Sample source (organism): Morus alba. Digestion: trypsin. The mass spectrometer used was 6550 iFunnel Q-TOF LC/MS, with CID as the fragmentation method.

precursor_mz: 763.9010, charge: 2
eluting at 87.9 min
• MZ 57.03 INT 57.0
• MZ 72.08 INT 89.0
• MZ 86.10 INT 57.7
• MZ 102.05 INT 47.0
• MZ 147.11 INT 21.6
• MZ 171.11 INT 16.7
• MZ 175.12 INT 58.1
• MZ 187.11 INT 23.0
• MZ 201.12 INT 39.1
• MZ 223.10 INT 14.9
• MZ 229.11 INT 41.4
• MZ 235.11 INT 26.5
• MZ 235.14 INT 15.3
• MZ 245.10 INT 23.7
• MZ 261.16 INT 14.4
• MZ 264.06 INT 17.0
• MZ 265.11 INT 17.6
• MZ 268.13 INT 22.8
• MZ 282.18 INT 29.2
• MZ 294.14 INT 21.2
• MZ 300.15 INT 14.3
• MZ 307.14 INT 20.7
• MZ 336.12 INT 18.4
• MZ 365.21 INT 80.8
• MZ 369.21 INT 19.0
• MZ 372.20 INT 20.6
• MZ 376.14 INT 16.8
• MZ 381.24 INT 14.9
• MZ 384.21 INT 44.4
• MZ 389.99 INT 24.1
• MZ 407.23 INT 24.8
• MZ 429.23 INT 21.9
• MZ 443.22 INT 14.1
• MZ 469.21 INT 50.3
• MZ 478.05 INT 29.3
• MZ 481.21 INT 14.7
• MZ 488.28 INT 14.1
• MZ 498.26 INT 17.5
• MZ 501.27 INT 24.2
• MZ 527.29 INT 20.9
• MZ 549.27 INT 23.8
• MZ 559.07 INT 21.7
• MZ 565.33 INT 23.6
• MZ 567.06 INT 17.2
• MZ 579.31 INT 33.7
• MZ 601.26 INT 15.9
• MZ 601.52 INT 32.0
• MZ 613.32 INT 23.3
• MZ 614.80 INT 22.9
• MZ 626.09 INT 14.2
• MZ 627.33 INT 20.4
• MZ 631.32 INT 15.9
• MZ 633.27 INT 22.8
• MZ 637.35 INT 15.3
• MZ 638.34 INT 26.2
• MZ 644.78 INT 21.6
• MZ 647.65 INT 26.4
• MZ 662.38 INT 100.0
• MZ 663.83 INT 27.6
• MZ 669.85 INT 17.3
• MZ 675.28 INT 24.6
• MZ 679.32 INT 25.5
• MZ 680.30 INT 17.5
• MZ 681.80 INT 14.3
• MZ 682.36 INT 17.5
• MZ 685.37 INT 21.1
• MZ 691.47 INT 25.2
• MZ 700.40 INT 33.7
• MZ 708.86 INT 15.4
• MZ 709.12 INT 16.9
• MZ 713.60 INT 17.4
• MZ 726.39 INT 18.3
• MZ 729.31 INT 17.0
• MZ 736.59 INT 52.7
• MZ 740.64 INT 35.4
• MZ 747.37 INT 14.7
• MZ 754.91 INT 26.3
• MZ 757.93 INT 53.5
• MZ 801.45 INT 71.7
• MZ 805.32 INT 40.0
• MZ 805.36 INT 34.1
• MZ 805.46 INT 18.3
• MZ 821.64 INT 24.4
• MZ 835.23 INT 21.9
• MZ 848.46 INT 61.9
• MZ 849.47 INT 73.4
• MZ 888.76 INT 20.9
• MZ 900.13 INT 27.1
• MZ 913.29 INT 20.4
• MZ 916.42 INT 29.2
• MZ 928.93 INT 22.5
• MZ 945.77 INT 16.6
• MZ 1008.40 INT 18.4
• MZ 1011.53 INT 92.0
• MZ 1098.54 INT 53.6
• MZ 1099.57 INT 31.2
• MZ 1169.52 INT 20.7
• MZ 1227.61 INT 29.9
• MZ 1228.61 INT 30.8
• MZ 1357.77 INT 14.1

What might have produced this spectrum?
1. LSVESYWPSLFAK (very strong)

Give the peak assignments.
662.38: y6
1011.53: y8
72.08: imm V
365.21: y3
848.46: y7
86.10: imm L/I
1098.54: y9
201.12: b2
1228.61: y10 M+1
1227.61: y10
282.18: b3-H2O
663.83: y11(2+)
679.32: b6
565.33: y5
429.23: b4
147.11: y1
498.26: b5-H2O

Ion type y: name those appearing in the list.
y1, y3, y5, y6, y7, y8, y9, y10 and y11.

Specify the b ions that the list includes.
b2, b4 and b6.